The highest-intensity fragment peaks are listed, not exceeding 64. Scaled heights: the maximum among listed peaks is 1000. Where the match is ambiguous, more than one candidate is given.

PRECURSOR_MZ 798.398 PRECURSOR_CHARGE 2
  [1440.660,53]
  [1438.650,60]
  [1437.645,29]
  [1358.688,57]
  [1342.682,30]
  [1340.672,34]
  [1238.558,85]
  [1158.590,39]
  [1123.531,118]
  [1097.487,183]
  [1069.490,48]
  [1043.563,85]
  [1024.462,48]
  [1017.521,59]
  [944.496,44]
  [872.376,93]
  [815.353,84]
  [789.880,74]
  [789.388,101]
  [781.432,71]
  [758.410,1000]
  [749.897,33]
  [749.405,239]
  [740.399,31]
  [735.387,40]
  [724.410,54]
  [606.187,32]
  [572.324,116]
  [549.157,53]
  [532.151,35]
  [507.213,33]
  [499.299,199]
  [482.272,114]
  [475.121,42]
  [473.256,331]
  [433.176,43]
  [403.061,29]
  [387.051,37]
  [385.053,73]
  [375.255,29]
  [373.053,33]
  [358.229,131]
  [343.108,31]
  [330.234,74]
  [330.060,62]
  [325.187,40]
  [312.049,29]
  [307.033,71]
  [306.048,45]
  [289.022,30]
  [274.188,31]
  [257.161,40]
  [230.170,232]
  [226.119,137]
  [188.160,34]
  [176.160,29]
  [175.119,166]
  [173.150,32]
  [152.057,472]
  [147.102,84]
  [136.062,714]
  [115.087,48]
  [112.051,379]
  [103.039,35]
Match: (tmt)-QDVY(ph)GPQPQVR
Confidence: 0.99
Monoisotopic mass: 1594.7708 Da; Share of listed intensity explained: 39%; Cleavages seen: 8 of 10; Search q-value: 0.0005; Precursor neutral mass: 1594.781 Da; Residues whose order the peaks leave open: P6-Q7, P8-Q9
Assignments:
y1	175.119
tag ion	230.170
y2-NH3	257.161
y2	274.188
internal-PQV	325.187
a1	330.234
b1	358.229
b2	473.256
y4-NH3	482.272
y4	499.299
b3	572.324
y6	724.410
precursor-H3PO4++	749.405
y7	781.432
precursor-H2O++	789.388
precursor-NH3++	789.880
b4	815.353
b5	872.376
y8	1024.462
a7	1069.490
b7	1097.487
y9	1123.531
y10	1238.558

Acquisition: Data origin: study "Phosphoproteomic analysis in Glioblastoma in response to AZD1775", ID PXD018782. The sample was sourced from Homo sapiens. Experimental condition: strain: patient-derived xenograft line GBM22; material: glioblastoma xenograft tumour tissue; health: glioblastoma; method: TMT6plex labelling. The peptides come from proteins digested with trypsin. Fragmented using HCD.